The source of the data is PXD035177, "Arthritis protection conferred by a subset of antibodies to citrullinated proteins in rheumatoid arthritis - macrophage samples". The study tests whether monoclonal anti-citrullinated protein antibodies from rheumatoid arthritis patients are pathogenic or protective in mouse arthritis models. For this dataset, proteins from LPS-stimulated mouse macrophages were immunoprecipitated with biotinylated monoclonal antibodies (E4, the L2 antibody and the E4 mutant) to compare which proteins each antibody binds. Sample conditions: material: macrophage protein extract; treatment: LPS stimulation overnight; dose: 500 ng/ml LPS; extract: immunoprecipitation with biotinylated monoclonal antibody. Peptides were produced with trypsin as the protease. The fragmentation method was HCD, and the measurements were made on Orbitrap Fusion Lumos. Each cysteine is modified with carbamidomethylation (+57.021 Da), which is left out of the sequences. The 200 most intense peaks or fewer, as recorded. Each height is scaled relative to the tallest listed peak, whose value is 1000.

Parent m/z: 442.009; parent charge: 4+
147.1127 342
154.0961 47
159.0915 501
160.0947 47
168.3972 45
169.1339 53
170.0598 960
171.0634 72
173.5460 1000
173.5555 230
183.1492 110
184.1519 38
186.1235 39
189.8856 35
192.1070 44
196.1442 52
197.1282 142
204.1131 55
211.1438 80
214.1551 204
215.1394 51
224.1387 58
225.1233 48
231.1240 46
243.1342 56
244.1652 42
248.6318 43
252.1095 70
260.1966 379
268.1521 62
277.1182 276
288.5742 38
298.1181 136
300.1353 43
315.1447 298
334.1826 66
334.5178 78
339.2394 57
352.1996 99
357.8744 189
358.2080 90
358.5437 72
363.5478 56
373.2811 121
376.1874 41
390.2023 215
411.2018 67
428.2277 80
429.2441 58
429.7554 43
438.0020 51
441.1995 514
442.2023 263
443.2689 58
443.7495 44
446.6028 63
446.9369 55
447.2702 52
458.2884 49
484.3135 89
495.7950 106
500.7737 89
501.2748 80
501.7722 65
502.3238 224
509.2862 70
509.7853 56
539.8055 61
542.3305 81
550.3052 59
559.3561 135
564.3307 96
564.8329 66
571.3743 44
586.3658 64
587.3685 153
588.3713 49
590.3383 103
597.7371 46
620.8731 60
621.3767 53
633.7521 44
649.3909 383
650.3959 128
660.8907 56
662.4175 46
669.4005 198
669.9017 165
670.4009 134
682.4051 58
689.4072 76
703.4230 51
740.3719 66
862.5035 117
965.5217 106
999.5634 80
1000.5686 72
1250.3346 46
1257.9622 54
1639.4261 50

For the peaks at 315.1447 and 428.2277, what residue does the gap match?
The peaks are 113.0830 apart, matching leucine or isoleucine (L/I) with residue mass 113.0841.

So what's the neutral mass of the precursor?
1764.007 Da, obtained as 4 × (m/z − 1.00728).

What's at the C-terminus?
Residue: lysine (K).

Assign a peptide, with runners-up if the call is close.
1. WQIPIKHNVFEILK, 99%

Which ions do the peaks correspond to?
imm(W) 159.09
y5 649.39
y2 260.20
y1 147.11
b2 315.14
y4 502.32
internal FEI 390.20
y11++ 669.40
y11++ 13C 669.90
b2-NH3 298.12
y11++ 13C2 670.40
y5 13C 650.40
y3 373.28
y7 862.50
internal PIKHN 590.34
y9++ 564.33
b8-NH3++ 500.77
y4-H2O 484.31
b3 428.23
b8-NH3++ 13C 501.27
y8 999.56
internal PIKHNV 689.41
y8 13C 1000.57
b8++ 509.29
b3-NH3 411.20
y9++ 13C 564.83
b8-NH3++ 13C2 501.77
y11+++ 446.60
y10++ 620.87
b9-NH3++ 550.31
internal PIK 339.24
b8++ 13C 509.79
y11-NH3++ 660.89
y11+++ 13C 446.94
y10++ 13C 621.38
y11+++ 13C2 447.27
imm(W) 13C 160.09
b7-NH3++ 443.75
internal VFE 376.19

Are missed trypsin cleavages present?
Uncut after K6; total 1.

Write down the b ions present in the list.
b2, b3 and b8.

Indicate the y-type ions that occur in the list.
y1, y2, y3, y4, y5, y7, y8, y9, y10 and y11.